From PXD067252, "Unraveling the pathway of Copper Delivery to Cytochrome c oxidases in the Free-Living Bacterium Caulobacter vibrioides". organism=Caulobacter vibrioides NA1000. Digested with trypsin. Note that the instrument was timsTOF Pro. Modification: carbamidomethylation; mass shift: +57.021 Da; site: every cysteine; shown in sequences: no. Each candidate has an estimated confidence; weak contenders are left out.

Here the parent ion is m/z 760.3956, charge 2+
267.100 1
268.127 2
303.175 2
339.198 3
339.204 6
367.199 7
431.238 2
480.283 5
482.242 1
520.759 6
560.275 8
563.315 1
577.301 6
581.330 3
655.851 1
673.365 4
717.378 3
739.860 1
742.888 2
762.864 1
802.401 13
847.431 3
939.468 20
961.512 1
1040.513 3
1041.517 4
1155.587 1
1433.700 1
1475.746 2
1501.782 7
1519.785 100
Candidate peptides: {"IN(-17.03)GVLTHELEQQR": "70%"}
Observed mass: 1518.777 Da
Peaks accounted for: b3 (268.13) | y2 (303.18) | a4 (339.20) | b4 (367.20) | y3 (431.24) | b5 (480.28) | y8²⁺ (520.76) | y4 (560.28) | b6-H2O (563.32) | y9²⁺ (577.30) | b6 (581.33) | y5 (673.37) | y6 (802.40) | b8 (847.43) | y7 (939.47) | y8 (1040.51) | y8 13C (1041.52) | precursor (1519.79)